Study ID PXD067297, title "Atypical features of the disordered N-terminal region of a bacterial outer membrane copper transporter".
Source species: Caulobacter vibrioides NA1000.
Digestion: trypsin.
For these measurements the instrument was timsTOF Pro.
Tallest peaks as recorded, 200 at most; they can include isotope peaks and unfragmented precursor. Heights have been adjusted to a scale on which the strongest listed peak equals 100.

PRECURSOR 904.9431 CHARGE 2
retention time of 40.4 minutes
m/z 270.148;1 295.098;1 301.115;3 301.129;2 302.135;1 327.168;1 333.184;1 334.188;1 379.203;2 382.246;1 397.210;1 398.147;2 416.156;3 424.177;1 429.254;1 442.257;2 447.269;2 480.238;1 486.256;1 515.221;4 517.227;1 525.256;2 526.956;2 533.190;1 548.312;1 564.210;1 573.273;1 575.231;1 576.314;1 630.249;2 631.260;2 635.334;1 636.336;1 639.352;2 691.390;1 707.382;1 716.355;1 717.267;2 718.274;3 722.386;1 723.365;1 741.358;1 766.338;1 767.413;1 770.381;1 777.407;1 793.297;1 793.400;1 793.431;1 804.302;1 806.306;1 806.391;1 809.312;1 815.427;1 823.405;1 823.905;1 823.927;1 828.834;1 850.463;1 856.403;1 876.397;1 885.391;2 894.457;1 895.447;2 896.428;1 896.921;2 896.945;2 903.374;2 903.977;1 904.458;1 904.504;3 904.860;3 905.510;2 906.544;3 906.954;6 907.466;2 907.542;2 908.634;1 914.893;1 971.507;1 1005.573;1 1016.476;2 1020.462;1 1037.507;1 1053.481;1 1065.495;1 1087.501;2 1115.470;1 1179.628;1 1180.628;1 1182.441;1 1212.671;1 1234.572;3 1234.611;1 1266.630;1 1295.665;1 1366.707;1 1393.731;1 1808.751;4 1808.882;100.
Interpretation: YHDVDSSVLAFEIASR
Match confidence: 90%
Runners-up: none
Chemical formula: C80H121N21O27 | Theoretical neutral mass: 1807.8741 Da | Error: -1.3 ppm | Backbone bonds with an ion: 11 of 15 | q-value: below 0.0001 | Source protein: Elongation factor G (fusA, B8H414) | Protein positions: 572-587 | Organism: Caulobacter vibrioides | Precursor neutral mass: 1807.872 Da | Order not shown by the fragments: V8-L9, E12-I13, A14-R16
Assigned peaks: 333.184 y3 | 722.386 y6 | 793.431 y7 | 1005.573 y9 | 1179.628 y11 | 1393.731 y13 | 823.405 y15^2 | 301.129 b2 | 416.156 b3 | 515.221 b4 | 630.249 b5 | 717.267 b6 | 804.302 b7 | 1016.476 b9 | 1087.501 b10 | 1234.572 b11 | 398.147 b3-H2O | 896.428 parent-NH3^2 | 1808.882 parent | 823.905 y15^2 13C | 1180.628 y11 13C